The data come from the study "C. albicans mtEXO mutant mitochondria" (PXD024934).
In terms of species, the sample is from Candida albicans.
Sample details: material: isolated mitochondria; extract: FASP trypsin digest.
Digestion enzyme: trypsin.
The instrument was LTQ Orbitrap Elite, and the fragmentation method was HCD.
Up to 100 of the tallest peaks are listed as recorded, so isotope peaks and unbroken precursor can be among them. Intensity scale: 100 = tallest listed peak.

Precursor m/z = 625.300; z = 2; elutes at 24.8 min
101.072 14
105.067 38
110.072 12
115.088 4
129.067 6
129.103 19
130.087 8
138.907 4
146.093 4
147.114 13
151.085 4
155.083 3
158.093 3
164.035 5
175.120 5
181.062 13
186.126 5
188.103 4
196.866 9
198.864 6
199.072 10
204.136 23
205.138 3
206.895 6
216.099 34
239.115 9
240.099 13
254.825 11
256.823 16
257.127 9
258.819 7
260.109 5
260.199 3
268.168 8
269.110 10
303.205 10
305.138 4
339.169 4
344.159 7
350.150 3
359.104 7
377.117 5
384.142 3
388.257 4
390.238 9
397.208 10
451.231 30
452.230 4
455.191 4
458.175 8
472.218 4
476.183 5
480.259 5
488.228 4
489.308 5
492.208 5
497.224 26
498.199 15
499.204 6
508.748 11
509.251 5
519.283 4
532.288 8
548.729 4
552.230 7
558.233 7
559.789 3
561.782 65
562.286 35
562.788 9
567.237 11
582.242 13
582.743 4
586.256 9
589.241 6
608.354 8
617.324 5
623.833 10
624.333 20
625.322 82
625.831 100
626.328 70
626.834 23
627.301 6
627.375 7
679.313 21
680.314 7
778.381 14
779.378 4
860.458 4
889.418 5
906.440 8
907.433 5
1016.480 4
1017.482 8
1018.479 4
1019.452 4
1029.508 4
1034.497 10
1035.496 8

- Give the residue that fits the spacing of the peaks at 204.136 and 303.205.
  It works out to 99.069, which fits valine (V) (residue mass 99.068).

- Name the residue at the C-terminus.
  Lysine, K.

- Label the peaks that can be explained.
  y1 = 147.114, y2 = 204.136, y3 = 303.205, y4 = 390.238, y5 = 519.283, y6 = 679.313, y7 = 778.381, y8 = 906.440, y9 = 1034.497, b2 = 216.099, b3 = 344.159, b4 = 472.218, y1-H2O = 129.103, y1-NH3 = 130.087, y2-H2O = 186.126, y8-NH3 = 889.418, y9-H2O = 1016.480, y9-NH3 = 1017.482, y9-H2O²⁺ = 508.748, b2-NH3 = 199.072, b4-NH3 = 455.191, a2 = 188.103, C[+57.0215]ES-H2O internal = 359.104, C[+57.0215]ES internal = 377.117, VC[+57.0215]ES internal = 476.183, immonium Q = 101.072, y2 iso1 = 205.138, y9-H2O²⁺ iso1 = 509.251, y6 iso1 = 680.314, y7 iso1 = 779.378, y9-NH3 iso1 = 1018.479, y9 iso1 = 1035.496

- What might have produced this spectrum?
  SQQQVC[+57.0215]ESVGK
Assignment confidence: 99%
Other possibilities: -

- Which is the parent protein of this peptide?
  Alpha-1,2-mannosyltransferase MNN26 (MNN26, Q59R28), residues 690 to 700.

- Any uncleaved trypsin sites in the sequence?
  None present.

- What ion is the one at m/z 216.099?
  That peak, m/z 216.099, is b2: the first 2 residues (SQ), charge 1+.

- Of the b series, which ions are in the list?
  b2, b3 and b4.